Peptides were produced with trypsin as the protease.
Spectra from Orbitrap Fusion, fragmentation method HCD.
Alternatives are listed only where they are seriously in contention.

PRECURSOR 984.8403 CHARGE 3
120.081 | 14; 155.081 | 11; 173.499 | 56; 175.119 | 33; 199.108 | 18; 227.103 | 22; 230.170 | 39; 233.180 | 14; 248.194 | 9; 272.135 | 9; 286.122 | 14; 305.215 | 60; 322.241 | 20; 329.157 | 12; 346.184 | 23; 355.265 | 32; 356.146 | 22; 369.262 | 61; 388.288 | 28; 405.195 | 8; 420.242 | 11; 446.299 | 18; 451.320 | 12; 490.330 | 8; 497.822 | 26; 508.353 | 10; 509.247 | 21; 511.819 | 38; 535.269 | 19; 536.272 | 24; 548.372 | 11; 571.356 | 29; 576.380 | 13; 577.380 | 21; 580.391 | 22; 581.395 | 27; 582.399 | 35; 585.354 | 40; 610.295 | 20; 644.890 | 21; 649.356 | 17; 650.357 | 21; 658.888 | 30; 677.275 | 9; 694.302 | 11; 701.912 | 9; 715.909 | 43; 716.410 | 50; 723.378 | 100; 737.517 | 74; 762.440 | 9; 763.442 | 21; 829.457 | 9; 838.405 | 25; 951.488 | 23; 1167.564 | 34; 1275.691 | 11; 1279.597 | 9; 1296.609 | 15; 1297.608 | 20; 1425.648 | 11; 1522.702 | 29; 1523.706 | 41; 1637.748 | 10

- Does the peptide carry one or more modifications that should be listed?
  Modified: yes (a TMTpro tag on the N-terminus and a TMTpro tag on K1).

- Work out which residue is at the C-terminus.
  Arginine, written R.

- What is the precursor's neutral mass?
  Neutral mass = 3 × (m/z − 1.00728) = 2951.499 Da.

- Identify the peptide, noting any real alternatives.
  [+304.2071]-K[+304.2071]PGMFFNPEESELDLTYGNR, almost certain, 99%

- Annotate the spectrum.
  120.08 is imm F; 155.08 is PG internal; 175.12 is y1+; 199.11 is PE-CO internal; 227.10 is PE internal; 272.14 is y2-NH3+; 286.12 is PGM internal; 305.22 is tag ion; 329.16 is y3-NH3+; 346.18 is y3+; 356.15 is PEE internal; 369.26 is b1++; 446.30 is b3++; 509.25 is y4+; 511.82 is b4++; 585.35 is b5++; 610.30 is y5+; 658.89 is b6++; 694.30 is PGMFFN internal; 715.91 is b7++; 716.41 is b7++ M+1; 723.38 is y6+; 737.52 is b1+; 838.41 is y7+; 951.49 is y8+; 1167.56 is y10+; 1296.61 is y11+; 1297.61 is y11+ M+1; 1425.65 is y12+; 1522.70 is y13+; 1523.71 is y13+ M+1

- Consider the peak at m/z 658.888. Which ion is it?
  It is b6++ at m/z 658.888: the first 6 residues (KPGMFF), charge 2+.

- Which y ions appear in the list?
  y1, y3, y4, y5, y6, y7, y8, y10, y11, y12 and y13.